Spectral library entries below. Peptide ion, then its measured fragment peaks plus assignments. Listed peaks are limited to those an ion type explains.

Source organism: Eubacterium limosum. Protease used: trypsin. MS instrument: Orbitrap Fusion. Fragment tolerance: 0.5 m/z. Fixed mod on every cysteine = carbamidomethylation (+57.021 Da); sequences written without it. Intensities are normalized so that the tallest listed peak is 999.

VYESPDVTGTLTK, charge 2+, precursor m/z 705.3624
```text
(931.5) 999 <y9>
(1147.5) 756 <y11>
(1018.5) 720 <y10>
(696.5) 652 <prec-H2O 2+>
(1148.4) 372 <y11 iso1>
(1019.4) 344 <y10 iso1>
(932.5) 308 <y9 iso1>
(479.3) 304 <b4>
(235.2) 302 <a2>
(263.1) 237 <b2>
(655.9) 230 <y12 2+>
(392.2) 197 <b3>
(620.3) 181 <y6>
(519.1) 135 <y5>
(461.2) 98 <b4-H2O>
(565.4) 94 <y11-H2O 2+>
(621.3) 93 <y6 iso1>
(480.3) 87 <b4 iso1>
(1129.6) 71 <y11-H2O>
(790.3) 70 <b7>
(891.4) 43 <b8>
(361.3) 38 <y3>
(520.2) 32 <y5 iso1>
(913.5) 32 <y9-H2O>
(1310.7) 31 <y12>
(1263.6) 26 <b12>
(1000.4) 24 <y10-H2O>
```
Conf.: 99%